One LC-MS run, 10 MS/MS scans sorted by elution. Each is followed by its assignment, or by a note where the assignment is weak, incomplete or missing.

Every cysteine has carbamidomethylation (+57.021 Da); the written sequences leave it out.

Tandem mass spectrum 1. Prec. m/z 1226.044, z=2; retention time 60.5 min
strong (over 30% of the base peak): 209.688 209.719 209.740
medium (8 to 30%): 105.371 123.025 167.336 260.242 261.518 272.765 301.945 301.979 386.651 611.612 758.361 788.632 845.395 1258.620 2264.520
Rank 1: SSAAEEASQSEDLSNVSPDHFSR selected as M+1
Confidence: 60%
Assigned peaks: y6 (758.361) | y7 (845.395) | y11 (1258.620)

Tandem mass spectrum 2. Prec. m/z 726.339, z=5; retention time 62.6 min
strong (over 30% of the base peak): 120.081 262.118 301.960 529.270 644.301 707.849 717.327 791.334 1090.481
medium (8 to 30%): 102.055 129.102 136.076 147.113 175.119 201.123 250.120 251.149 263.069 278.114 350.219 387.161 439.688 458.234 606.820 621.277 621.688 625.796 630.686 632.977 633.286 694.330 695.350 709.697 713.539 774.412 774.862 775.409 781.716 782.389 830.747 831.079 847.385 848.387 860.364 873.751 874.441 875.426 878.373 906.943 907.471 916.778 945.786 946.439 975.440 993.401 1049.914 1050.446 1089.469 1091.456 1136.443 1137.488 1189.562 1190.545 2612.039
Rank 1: REATADM(+15.99)SEEFSEGEKGDIISDISTHGESTKPR selected as M+2
Confidence: 99%
Intensity explained: 50%
Assigned peaks: y1 (175.119) | y7 (774.412) | y11(2+) (606.820) | y13(2+) (707.849) | y17(2+) (906.943) | y20(3+) (709.697) | y22(3+) (781.716) | y23(3+) (830.747) | y24(3+) (873.751) | y25(3+) (916.778) | y26(3+) (945.786) | y30(3+) (1090.481) | b4 (458.234) | b5 (529.270) | b6 (644.301) | b7 (791.334) | b8 (878.373) | b8(2+) (439.688) | b10 (1136.443) | b18(2+) (993.401) | b7-18(2+) (387.161) | b8-18 (860.364) | internal-IS (201.123) | internal-DM(+15.99) (263.069) | imm(E) (102.055) | imm(F) (120.081) | y7 13C (775.409) | y23(3+) 13C (831.079)

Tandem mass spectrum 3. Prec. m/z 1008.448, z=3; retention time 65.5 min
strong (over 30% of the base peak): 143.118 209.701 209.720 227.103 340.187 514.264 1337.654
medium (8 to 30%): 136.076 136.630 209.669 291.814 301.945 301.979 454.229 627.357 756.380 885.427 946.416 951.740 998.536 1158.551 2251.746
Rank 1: AVPELN(+0.98)GSGCQQNGNSSYCLEEIHTEK selected as M+1
Confidence: 25%
Other candidates: AVPELNGSGCQQN(+0.98)GNSSYCLEEIHTEK selected as M+1 - 20%; AVPELNGSGCQQNGNSSYCLEEIHTEK selected as M+2 - 10%
Assigned peaks under the best match: y4 (514.264) | y5 (627.357) | y6 (756.380) | y7 (885.427) | y9 (1158.551) | y16-17(2+) (946.416) | a2 (143.118) | internal-PEL (340.187) | imm(Y) (136.076)

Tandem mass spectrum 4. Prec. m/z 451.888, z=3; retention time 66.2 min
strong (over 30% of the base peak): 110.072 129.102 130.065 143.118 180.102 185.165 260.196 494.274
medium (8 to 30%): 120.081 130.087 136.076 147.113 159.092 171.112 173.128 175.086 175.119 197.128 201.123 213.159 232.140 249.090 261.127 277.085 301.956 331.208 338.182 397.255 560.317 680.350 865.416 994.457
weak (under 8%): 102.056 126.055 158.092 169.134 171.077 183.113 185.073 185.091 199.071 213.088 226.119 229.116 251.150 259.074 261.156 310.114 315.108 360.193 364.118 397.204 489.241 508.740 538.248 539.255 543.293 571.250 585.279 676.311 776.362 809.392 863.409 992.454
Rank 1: VLM(+15.99)ESW(+31.99)YHLK
Confidence: 90%
Intensity explained: 42%
Assigned peaks: y1 (147.113) | y2 (260.196) | y3 (397.255) | y4 (560.317) | y6 (865.416) | y7 (994.457) | y8(2+) (571.250) | b2 (213.159) | b3 (360.193) | b4 (489.241) | y1-18 (129.102) | y1-17 (130.087) | y4-17 (543.293) | y8-64(2+) (539.255) | a2 (185.165) | internal-M(+15.99)ES (364.118) | imm(E) (102.056) | imm(H) (110.072) | imm(Y) (136.076) | imm(W) (159.092)

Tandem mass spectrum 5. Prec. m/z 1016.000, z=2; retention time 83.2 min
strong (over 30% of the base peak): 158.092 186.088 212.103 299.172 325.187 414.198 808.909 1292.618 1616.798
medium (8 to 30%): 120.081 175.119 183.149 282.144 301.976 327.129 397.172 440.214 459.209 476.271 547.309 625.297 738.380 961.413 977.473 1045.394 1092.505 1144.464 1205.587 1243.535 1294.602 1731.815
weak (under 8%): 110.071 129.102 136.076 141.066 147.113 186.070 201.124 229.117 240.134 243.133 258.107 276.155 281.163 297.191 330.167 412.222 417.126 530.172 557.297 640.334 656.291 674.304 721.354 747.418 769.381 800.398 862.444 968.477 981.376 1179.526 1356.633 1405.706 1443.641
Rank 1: NAIDPNISLDDDTVASIEK selected as M+1
Confidence: 99%
Intensity explained: 72%
Assigned peaks: y1 (147.113) | y2 (276.155) | y4 (476.271) | y5 (547.309) | y7 (747.418) | y8 (862.444) | y9 (977.473) | y10 (1092.505) | y11 (1205.587) | y12 (1292.618) | y13 (1405.706) | y15 (1616.798) | y15(2+) (808.909) | y16 (1731.815) | b2 (186.088) | b3 (299.172) | b4 (414.198) | b6 (625.297) | b7 (738.380) | y1-18 (129.102) | y15-17(2+) (800.398) | b3-18 (281.163) | b3-17 (282.144) | b4-17 (397.172) | b7-17 (721.354) | a2 (158.092) | internal-IS (201.124) | internal-PN (212.103) | internal-ID (229.117) | internal-IE (243.133) | internal-PNI (325.187) | internal-DPN (327.129) | internal-SIE (330.167) | internal-PNIS (412.222) | internal-IDPN (440.214) | internal-PNISLD (640.334)

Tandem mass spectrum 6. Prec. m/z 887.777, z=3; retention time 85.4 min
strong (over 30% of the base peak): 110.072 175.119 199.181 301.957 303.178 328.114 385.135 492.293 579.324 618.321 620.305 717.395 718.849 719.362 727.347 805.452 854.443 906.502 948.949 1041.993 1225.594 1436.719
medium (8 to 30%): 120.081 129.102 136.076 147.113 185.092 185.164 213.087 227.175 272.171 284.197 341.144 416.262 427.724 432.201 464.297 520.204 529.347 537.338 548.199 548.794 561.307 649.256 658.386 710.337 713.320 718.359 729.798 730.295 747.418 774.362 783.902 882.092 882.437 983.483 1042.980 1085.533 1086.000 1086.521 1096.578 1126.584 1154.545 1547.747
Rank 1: IGIAHSPAW(+15.99)FEPQDLEHVGGSIER
Confidence: 70%
Assigned peaks: y1 (175.119) | y5 (561.307) | y6 (618.321) | y7 (717.395) | y8 (854.443) | y8(2+) (427.724) | y9 (983.483) | y10(2+) (548.794) | y13 (1436.719) | y13(2+) (718.849) | y18(2+) (1041.993) | y19(2+) (1085.533) | b3 (284.197) | b5 (492.293) | b6 (579.324) | b8 (747.418) | b10 (1096.578) | b11 (1225.594) | y13-17(2+) (710.337) | y16-18(2+) (948.949) | b14-18 (1547.747) | b14-18(2+) (774.362) | a5 (464.297) | p-17(3+) (882.092) | internal-SP (185.092) | internal-PQD (341.144) | imm(H) (110.072) | imm(F) (120.081)

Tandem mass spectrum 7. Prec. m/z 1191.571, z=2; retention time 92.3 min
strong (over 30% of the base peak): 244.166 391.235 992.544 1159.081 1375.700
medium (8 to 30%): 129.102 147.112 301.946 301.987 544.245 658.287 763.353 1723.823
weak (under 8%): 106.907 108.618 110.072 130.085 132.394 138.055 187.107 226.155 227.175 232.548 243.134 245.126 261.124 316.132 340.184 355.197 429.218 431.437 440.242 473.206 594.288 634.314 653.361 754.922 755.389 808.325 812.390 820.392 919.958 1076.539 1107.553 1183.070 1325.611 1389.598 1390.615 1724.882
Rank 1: APM(+15.99)IDNPEFKDDPELYVFPK selected as M+1
Confidence: 99%
Intensity explained: 55%
Assigned peaks: y1 (147.112) | y2 (244.166) | y3 (391.235) | y5 (653.361) | y8 (992.544) | b3 (316.132) | b4 (429.218) | b5 (544.245) | b6 (658.287) | b12 (1389.598) | y1-18 (129.102) | y1-17 (130.085) | y2-18 (226.155) | b6-64 (594.288) | internal-EL (243.134) | internal-M(+15.99)I (261.124) | internal-PEL (340.184) | internal-PM(+15.99)ID (473.206)

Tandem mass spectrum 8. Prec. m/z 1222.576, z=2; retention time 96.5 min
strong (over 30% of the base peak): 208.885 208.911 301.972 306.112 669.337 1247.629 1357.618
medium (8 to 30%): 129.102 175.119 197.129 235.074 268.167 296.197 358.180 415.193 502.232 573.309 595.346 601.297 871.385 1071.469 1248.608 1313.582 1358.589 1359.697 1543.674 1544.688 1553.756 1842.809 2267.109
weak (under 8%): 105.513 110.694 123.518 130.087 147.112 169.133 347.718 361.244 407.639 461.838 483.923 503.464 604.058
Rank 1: SM(+15.99)APVVGELWSAQAESDPSYFR selected as M+1
Confidence: 90%
Intensity explained: 48%
Assigned peaks: y1 (175.119) | y5 (669.337) | y7 (871.385) | y9 (1071.469) | y12 (1357.618) | y13 (1543.674) | y16 (1842.809) | b2 (235.074) | b3 (306.112) | b5 (502.232) | b6 (601.297) | a6 (573.309) | internal-APV (268.167) | internal-PVV (296.197) | internal-PVVGEL (595.346) | y13 13C (1544.688)

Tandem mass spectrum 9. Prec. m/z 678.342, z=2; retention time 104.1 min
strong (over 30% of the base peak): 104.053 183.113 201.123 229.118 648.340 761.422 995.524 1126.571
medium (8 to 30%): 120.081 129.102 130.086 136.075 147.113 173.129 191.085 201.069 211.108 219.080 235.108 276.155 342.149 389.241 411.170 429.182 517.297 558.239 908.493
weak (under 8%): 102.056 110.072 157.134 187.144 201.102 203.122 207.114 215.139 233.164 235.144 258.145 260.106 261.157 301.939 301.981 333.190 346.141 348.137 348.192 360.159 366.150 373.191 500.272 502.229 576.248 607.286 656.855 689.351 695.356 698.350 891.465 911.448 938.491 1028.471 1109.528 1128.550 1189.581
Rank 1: EVMSFIMQLEK selected as M+1
Confidence: 99%
Intensity explained: 79%
Assigned peaks: y1 (147.113) | y2 (276.155) | y3 (389.241) | y4 (517.297) | y5 (648.340) | y6 (761.422) | y7 (908.493) | y8 (995.524) | y9 (1126.571) | b2 (229.118) | b3 (360.159) | y1-18 (129.102) | y1-17 (130.086) | y2-18 (258.145) | y4-17 (500.272) | y7-17 (891.465) | y9-17 (1109.528) | b2-18 (211.108) | b3-18 (342.149) | b4-18 (429.182) | b5-18 (576.248) | a1 (102.056) | a2 (201.123) | internal-MS-28 (191.085) | internal-MS-18 (201.069) | internal-SF-28 (207.114) | internal-MS (219.080) | internal-SF (235.108) | internal-MQ (260.106) | internal-MSF-18 (348.137) | internal-SFI (348.192) | internal-MSF (366.150) | internal-IMQ (373.191) | internal-MQLE (502.229) | imm(M) (104.053) | imm(F) (120.081)

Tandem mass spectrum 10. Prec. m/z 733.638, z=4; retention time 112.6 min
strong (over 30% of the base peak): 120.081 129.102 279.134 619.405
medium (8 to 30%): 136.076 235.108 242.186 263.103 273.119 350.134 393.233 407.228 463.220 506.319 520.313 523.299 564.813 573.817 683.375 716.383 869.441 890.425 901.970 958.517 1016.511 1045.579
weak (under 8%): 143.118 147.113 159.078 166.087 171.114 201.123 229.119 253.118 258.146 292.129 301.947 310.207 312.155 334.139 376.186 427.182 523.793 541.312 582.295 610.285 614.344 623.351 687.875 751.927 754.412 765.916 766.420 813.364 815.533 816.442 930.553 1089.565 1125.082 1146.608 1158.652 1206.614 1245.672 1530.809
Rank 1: RVHILPVDDTVEGVTGNLFDAYLKPY
Confidence: 99%
Intensity explained: 81%
Assigned peaks: y2 (279.134) | y3 (407.228) | y4 (520.313) | y5 (683.375) | y6 (754.412) | y7 (869.441) | y8 (1016.511) | b3 (393.233) | b4 (506.319) | b5 (619.405) | b5(2+) (310.207) | b7 (815.533) | b8 (930.553) | b9 (1045.579) | b9(2+) (523.299) | b10(2+) (573.817) | b11(2+) (623.351) | b12(2+) (687.875) | b13(2+) (716.383) | b14(2+) (765.916) | b15(2+) (816.442) | b17(2+) (901.970) | b18(2+) (958.517) | b20(2+) (1089.565) | b21(2+) (1125.082) | b22(2+) (1206.614) | b2-17(2+) (120.081) | b10-18(2+) (564.813) | b11-18(2+) (614.344) | internal-TG (159.078) | internal-TV (201.123) | internal-VE (229.119) | internal-AY (235.108) | internal-LK (242.186) | internal-GVT (258.146) | internal-FD (263.103) | internal-TGN (273.119) | internal-PVD (312.155) | internal-FDA (334.139) | internal-DAY (350.134) | internal-LFD (376.186) | internal-PVDD (427.182) | internal-DAYL (463.220) | imm(Y) (136.076) | b14(2+) 13C (766.420)

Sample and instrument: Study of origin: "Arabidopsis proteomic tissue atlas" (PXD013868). In terms of species, the sample is from Arabidopsis thaliana. Sample conditions: strain: Columbia-0; genotype: wild type. Protease: trypsin. Note that the data were acquired on Q Exactive HF with HCD fragmentation.